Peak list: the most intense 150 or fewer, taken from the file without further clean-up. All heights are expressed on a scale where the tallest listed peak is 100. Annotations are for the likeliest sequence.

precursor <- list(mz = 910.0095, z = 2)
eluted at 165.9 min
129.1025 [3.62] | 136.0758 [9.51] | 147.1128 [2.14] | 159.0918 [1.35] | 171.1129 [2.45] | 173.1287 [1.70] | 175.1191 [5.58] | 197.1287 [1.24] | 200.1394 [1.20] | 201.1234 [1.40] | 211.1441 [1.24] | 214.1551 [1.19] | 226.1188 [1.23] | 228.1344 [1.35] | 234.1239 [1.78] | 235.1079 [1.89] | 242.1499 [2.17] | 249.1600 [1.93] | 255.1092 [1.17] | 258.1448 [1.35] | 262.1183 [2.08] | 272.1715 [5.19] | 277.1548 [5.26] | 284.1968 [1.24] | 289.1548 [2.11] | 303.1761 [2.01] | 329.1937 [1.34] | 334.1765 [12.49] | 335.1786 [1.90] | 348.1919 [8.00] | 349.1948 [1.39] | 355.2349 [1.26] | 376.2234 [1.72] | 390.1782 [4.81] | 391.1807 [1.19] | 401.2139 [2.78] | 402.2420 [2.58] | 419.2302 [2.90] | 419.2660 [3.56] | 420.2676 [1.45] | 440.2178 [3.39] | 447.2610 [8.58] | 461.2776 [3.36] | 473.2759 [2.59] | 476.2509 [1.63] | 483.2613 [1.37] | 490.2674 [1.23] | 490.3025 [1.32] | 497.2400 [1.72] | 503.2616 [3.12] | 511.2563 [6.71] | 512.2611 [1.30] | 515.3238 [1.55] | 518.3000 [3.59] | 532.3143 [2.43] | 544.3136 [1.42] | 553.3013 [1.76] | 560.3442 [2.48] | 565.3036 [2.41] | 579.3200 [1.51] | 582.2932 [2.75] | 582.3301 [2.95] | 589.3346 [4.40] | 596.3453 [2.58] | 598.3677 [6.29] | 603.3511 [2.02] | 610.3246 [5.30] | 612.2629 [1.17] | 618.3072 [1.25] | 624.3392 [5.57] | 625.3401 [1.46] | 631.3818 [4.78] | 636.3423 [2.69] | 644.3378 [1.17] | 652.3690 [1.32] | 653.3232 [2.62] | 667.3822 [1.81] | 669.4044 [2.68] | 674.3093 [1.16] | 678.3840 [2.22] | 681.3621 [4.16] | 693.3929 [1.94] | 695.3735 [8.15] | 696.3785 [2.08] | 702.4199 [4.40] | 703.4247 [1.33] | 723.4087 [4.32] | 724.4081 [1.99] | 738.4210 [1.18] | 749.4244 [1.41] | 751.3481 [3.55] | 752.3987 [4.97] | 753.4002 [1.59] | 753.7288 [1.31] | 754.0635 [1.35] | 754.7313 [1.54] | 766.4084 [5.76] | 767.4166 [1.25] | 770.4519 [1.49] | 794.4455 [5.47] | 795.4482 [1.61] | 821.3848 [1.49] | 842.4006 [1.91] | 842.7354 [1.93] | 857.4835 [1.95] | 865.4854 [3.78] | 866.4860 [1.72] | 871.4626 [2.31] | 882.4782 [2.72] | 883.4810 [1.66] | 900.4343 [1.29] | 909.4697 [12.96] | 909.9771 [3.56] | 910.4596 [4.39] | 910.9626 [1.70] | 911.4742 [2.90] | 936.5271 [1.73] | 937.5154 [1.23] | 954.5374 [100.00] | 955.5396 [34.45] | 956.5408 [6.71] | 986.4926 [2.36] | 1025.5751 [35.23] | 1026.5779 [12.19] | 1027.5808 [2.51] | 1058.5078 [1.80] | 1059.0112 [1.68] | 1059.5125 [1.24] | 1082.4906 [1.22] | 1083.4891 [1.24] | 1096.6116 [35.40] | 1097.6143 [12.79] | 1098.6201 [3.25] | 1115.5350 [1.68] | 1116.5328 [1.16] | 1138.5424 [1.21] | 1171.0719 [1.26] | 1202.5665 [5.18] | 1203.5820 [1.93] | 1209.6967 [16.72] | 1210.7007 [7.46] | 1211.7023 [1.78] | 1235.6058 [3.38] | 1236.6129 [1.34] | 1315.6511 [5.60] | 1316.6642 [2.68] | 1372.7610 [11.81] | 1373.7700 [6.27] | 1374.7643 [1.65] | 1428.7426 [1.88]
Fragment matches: 136.0758: Y immonium | 171.1129: b2 | 175.1191: y1 | 197.1287: int PV | 200.1394: int VQ-28 | 228.1344: int VQ | 235.1079: int AY | 249.1600: int YL-28 | 277.1548: int YL | 303.1761: y2 | 334.1765: b3 | 335.1786: b3 iso1 | 348.1919: int AYL | 349.1948: int AYL iso1 | 402.2420: y3 | 419.2302: int YLAA | 419.2660: a4 | 420.2676: a4 iso1 | 440.2178: int YLY | 447.2610: b4 | 461.2776: int LYLA | 511.2563: int AYLY | 512.2611: int AYLY iso1 | 553.3013: int YLYL | 582.3301: a5 | 596.3453: y12-18^2 | 598.3677: y5 | 610.3246: b5 | 669.4044: y6 | 723.4087: b6 | 724.4081: b6 iso1 | 770.4519: y7 | 794.4455: b7 | 795.4482: b7 iso1 | 857.4835: y8 | 865.4854: b8 | 866.4860: b8 iso1 | 936.5271: y9-18 | 937.5154: y9-17 | 954.5374: y9 | 955.5396: y9 iso1 | 956.5408: y9 iso2 | 1025.5751: y10 | 1026.5779: y10 iso1 | 1027.5808: y10 iso2 | 1096.6116: y11 | 1097.6143: y11 iso1 | 1098.6201: y11 iso2 | 1209.6967: y12 | 1210.7007: y12 iso1 | 1211.7023: y12 iso2 | 1372.7610: y13 | 1373.7700: y13 iso1 | 1374.7643: y13 iso2
Peptide call: VAYLYLAAPSTAPVVQR, 99%
Mods: none | Precursor mass error: +0.3 ppm | Bond coverage: 14 of 16 | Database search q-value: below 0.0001 | Taxon: Drosophila melanogaster | Stretches of unproven order: V1-A2, P13-V14

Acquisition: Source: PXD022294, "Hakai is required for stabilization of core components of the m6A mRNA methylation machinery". The sample analysed here came from Drosophila melanogaster. Sample details: strain: S2R+; material: cells; genotype: control knockdown (lacZ dsRNA). Protease used: trypsin. The peptide ions were fragmented by HCD; the mass spectrometer was Q Exactive Plus.